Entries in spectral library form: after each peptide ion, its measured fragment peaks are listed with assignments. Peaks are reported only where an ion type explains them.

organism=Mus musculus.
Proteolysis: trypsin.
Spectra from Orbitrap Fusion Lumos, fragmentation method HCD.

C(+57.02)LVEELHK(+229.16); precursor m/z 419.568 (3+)
133.043[266][a1] 185.165[107][int(LV-CO)]
201.123[194][int(VE-CO)] 213.160[56][int(LV)]
223.155[30][int(LH-CO)] 229.118[288][int(VE)]
230.170[365][intact tag] 231.097[59][int(EE-CO)]
241.082[68][int(EE-H2O)] 246.127[768][a2]
251.150[53][int(LH)] 256.112[36][b2-H2O]
257.171[682][y2 2+] 259.092[121][int(EE)]
274.122[71][b2] 313.713[99][y3 2+]
342.203[24][int(LVE)] 358.161[114][int(VEE)]
359.249[24][y1-NH3] 369.229[73][y4-H2O 2+]
373.191[24][b3] 376.276[999][y1]
378.234[28][y4 2+] 380.193[25][int(ELH)]
433.750[116][y5-H2O 2+] 442.756[59][y5 2+]
492.289[26][y6 2+] 495.324[41][y2-H2O]
509.236[26][int(EELH)] 513.335[774][y2]
626.418[163][y3] 737.449[29][y4-H2O]
755.460[92][y4] 866.493[22][y5-H2O]
884.502[66][y5]
Assignment confidence: near certain

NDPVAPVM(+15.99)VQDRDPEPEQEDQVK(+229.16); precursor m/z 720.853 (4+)
169.134[384][int(PV-CO)] 197.128[320][int(PV)]
199.108[91][int(PE-CO)] 202.082[94][a2]
227.103[141][int(PE)] 230.077[144][b2]
230.170[133][intact tag] 240.098[43][int(EQ-H2O)]
244.093[64][int(QD)] 258.109[42][int(EQ)]
268.166[208][int(PVA)] 310.103[57][b3-NH3]
327.130[170][b3] 344.164[116][int(PVM(+15.99))]
355.125[53][int(QED-H2O)] 355.161[128][int(PEQ)]
373.136[59][int(QED)] 376.276[999][y1]
398.203[46][a4] 409.172[54][b4-NH3]
426.198[45][b4] 464.286[47][int(PVAPV)]
475.344[533][y2] 479.264[54][y6-H2O 2+]
484.204[52][int(EPEQ)] 497.236[116][b5]
586.376[205][y3-NH3] 599.232[88][int(PEQED)]
603.403[328][y3] 718.429[295][y4]
829.461[56][y5-H2O] 840.384[42][b8]
847.471[200][y5] 958.503[53][y6-NH3]
975.530[70][y6] 1201.625[69][y8]
1317.641[54][y21-NH3 2+]
Assignment confidence: very likely
Runners-up: NDPVAP(+15.99)VMVQDRDPEPEQEDQVK(+229.16) (long shot)

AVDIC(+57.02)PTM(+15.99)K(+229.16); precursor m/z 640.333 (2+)
133.043[107][immonium C(cam)] 143.118[182][a2]
171.113[169][b2] 230.170[116][intact tag]
286.140[599][b3] 329.210[30][y4-CH4SO 2+]
359.138[23][int(C(+57.02)PT)] 361.210[115][y4 2+]
371.229[102][a4] 376.276[172][y1]
389.149[27][int(DIC(+57.02))] 399.224[41][b4]
409.225[18][y5-CH4SO 2+] 432.219[24][y5-H2O 2+]
441.225[73][y5 2+] 459.313[148][y2-CH4SO]
523.311[93][y2] 560.361[154][y3-CH4SO]
624.359[84][y3] 657.413[999][y4-CH4SO]
703.401[20][y4-H2O] 721.411[426][y4]
817.444[364][y5-CH4SO] 881.441[122][y5]
930.529[24][y6-CH4SO] 1045.554[32][y7-CH4SO]
Assignment confidence: near certain

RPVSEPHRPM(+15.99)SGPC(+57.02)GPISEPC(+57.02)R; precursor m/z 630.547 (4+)
157.108[64][y1-H2O] 175.119[137][y1]
415.176[268][y3-NH3] 429.710[58][y7 2+]
430.883[47][b11 3+] 432.202[619][y3]
449.892[184][b12 3+] 480.264[69][b8 2+]
541.309[98][a5] 561.245[136][y4]
569.305[233][b5] 648.277[999][y5]
674.333[346][b12 2+] 674.835[570][b12 2+ 13C]
761.362[270][y6] 831.386[399][b15 2+]
831.887[717][b15 2+ 13C] 858.414[247][y7]
915.434[199][y8] 1075.463[55][y9]
Assignment confidence: very likely

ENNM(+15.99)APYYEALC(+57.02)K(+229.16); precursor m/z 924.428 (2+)
136.076[128][immonium Y] 226.082[214][b2-H2O]
230.170[581][intact tag] 233.128[342][int(PY-CO)]
244.093[245][b2] 261.123[243][int(PY)]
262.086[228][int(NM(+15.99))] 293.113[91][int(YE)]
333.123[60][int(NM(+15.99)A)] 340.125[748][b3-H2O]
341.109[138][b3-NH3] 358.136[284][b3]
364.151[91][int(YEA)] 376.128[63][int(NNM(+15.99))]
376.276[539][y1] 424.187[167][int(PYY)]
487.161[665][b4-H2O] 505.171[125][b4]
536.307[999][y2] 553.230[128][int(PYYE)]
624.266[144][int(PYYEA)] 649.391[572][y3]
720.428[775][y4] 831.459[100][y5-H2O]
849.470[487][y5] 1012.533[434][y6]
1013.537[505][y6 13C] 1175.596[157][y7]
1272.649[758][y8] 1343.687[79][y9]
Assignment confidence: near certain

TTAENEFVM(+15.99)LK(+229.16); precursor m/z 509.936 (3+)
120.081[593][immonium F] 145.097[41][int(TA-CO)]
173.092[78][int(TA)] 175.108[197][a2]
185.092[168][b2-H2O] 201.087[104][int(AE)]
203.103[97][b2] 216.098[41][int(EN-CO)]
226.082[109][int(EN-H2O)] 230.170[193][intact tag]
244.093[215][int(EN)] 247.111[30][int(VM(+15.99))]
256.129[97][b3-H2O] 277.119[27][int(EF)]
286.702[169][y3-CH4SO 2+] 315.130[83][int(AEN)]
318.701[37][y3 2+] 355.125[63][int(ENE-H2O)]
373.135[52][int(ENE)] 376.276[999][y1]
391.162[94][int(NEF)] 403.182[35][b4]
416.178[45][int(TAEN)] 444.173[79][int(AENE)]
489.360[907][y2] 499.215[37][b5-H2O]
500.199[36][b5-NH3] 517.226[39][b5]
572.397[939][y3-CH4SO] 628.258[81][b6-H2O]
629.247[30][b6-NH3] 636.395[382][y3]
646.269[135][b6] 671.466[346][y4-CH4SO]
735.464[115][y4] 775.326[32][b7-H2O]
793.337[41][b7] 818.534[143][y5-CH4SO]
882.533[39][y5] 947.576[31][y6-CH4SO]
Assignment confidence: near certain